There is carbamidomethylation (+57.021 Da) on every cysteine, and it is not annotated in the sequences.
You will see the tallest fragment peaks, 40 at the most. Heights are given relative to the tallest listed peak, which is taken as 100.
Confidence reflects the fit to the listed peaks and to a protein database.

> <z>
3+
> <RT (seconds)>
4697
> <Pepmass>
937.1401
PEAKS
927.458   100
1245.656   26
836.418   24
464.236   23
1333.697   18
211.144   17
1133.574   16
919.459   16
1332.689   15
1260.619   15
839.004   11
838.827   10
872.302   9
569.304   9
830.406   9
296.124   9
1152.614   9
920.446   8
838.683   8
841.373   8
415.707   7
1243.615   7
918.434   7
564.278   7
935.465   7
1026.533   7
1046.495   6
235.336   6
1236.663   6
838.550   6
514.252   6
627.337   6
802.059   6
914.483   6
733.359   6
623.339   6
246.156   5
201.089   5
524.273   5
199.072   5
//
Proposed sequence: EAEALLQSM(+15.99)GLTPESPIVPPPMSPSSK
How sure: high, 90%
Modifications: oxidation on M9
Molecular formula: C122H201N29O42S2
Monoisotopic mass: 2808.3925 Da
Error: +2.1 ppm
Bond coverage: 10 of 26
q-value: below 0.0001
Source protein: Isoform 2B of Cytoplasmic dynein 1 intermediate chain 2 (DYNC1I2, Q13409-2)
Protein positions: 59-85
Species: Homo sapiens
Fragment annotation: {"201.09": "b2", "211.14": "PI internal", "415.71": "y8^2", "464.24": "y9^2", "514.25": "b5", "524.27": "PESPI internal", "623.34": "PESPIV internal", "627.34": "b6", "733.36": "y7", "830.41": "y8", "927.46": "y9", "1026.53": "y10", "1046.50": "b10", "1236.66": "y12", "1260.62": "b12"}

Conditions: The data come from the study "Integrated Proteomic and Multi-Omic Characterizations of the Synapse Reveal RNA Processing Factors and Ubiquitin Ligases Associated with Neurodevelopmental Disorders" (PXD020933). Species in the dataset: Homo sapiens and Mus musculus. Experimental condition: strain: hiPSC-derived induced neurons; material: induced neurons; time: 3 weeks; extract: postsynaptic density fraction. Proteins were proteolysed with trypsin. The mass spectrometer used was Q Exactive, with HCD as the fragmentation method.